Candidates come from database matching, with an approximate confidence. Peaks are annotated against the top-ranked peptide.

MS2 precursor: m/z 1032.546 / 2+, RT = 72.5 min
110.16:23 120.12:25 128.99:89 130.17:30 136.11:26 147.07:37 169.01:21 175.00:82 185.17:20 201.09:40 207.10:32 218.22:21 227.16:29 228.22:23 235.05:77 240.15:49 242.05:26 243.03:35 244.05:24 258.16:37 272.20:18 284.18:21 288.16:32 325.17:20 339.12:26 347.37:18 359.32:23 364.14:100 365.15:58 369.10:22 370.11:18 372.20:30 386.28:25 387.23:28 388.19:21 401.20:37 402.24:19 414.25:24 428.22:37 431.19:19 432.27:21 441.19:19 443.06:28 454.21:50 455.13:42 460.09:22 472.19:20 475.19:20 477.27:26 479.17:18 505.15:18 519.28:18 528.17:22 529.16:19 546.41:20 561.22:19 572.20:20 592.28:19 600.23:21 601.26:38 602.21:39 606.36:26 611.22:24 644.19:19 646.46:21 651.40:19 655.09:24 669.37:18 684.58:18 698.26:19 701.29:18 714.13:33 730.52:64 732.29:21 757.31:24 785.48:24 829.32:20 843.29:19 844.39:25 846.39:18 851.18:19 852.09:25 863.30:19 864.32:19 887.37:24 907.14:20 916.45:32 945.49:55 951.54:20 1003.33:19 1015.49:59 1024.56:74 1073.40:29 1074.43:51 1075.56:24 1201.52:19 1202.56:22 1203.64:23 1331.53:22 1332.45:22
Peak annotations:
175.00  y1 +R
288.16  y2 +I
401.20  y3 +I
1073.40  y9
1201.52  y10 +K
235.05  b2 +YA
364.14  b3 +E
477.27  b4 +L
606.36  b5 +E
863.30  b7 +KE
945.49  b16++
846.39  b7-NH3
1203.64  b10-H2O
207.10  a2
601.26  y5 or y10++
Assignment: YAELEKEKETLEAEIIR 99%
Calculated mass: 2063.0787 Da; Explained intensity: 21%; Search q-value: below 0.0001

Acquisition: Species sampled: Salmonella phage SPN3US. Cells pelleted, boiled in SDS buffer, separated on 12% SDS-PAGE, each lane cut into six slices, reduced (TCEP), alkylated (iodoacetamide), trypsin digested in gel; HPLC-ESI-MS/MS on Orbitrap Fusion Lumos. Recorded for this sample: material: cells; medium: M9CA medium with glucose. Protease used: trypsin. Data were collected on Orbitrap Fusion Lumos. Fragment masses are of low resolution, good to about 0.5 m/z.